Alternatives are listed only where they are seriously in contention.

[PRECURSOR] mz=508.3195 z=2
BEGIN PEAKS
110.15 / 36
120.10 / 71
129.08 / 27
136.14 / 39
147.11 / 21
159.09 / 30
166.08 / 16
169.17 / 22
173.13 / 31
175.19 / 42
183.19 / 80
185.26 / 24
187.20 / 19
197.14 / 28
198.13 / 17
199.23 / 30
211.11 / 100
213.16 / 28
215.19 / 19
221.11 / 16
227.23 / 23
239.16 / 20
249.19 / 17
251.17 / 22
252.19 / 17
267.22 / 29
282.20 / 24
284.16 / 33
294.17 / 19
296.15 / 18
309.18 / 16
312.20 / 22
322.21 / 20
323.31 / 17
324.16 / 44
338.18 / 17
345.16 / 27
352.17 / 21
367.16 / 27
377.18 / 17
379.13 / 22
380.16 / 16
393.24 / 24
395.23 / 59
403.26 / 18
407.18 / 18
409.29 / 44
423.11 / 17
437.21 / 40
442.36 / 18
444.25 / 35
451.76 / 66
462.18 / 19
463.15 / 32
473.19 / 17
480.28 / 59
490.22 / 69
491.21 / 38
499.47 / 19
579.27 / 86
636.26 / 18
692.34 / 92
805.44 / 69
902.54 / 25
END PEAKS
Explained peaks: 175.19: y1 +R; 322.21: y2 +F; 579.27: y5 +GSL; 692.34: y6 +I; 805.44: y7 +L; 403.26: y7^2; 902.54: y8 +P; 451.76: y8^2; 211.11: b2 +LP; 324.16: b3 +L; 437.21: b4 +I; 183.19: a2; 296.15: a3; 499.47: precursor-18^2; 120.10: imm F
Possible identities:
  LPLIGSLFR [very high]
Share of listed intensity explained: 38%
Bond coverage: 6 of 8
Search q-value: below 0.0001
Measured neutral mass: 1014.624 Da
Order not shown by the fragments: G5-L7

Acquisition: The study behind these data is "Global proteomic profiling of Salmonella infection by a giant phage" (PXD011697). Organism: Salmonella phage SPN3US. Experimental condition: material: cells; medium: M9CA medium with glucose. Enzymatic digestion was performed using trypsin. These spectra were measured on Orbitrap Fusion Lumos. Fragments were measured at unit resolution, so match them within 0.5 m/z.